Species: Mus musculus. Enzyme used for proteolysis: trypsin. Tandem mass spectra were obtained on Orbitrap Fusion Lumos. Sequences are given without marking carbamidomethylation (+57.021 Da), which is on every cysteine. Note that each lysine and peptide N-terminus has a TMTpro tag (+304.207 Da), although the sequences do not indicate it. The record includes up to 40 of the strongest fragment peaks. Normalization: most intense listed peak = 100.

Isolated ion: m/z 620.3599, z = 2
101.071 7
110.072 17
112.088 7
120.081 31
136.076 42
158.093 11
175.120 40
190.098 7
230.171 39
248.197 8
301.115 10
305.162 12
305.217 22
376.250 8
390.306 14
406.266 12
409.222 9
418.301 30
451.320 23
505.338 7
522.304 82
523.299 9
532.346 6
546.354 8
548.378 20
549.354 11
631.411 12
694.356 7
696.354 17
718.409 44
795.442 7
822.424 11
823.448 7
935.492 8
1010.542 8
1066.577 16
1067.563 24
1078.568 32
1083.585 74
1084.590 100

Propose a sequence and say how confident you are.
LQGDLSFR (0.98)

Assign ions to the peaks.
101.07  imm(Q)
112.09  imm(R-NH3)
120.08  imm(F)
158.09  y1-NH3
175.12  y1
301.12  internal QGD
305.16  y2-NH3
305.22  intact tag
390.31  a1
409.22  y3
418.30  b1
522.30  y4
694.36  y6
718.41  b4
822.42  y7

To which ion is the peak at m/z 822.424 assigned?
Peak at m/z 822.424, assigned y7: the last 7 residues (QGDLSFR), charge 1+.

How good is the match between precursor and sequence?
Taking 620.3545 as the calculated m/z, the error equals +8.8 ppm.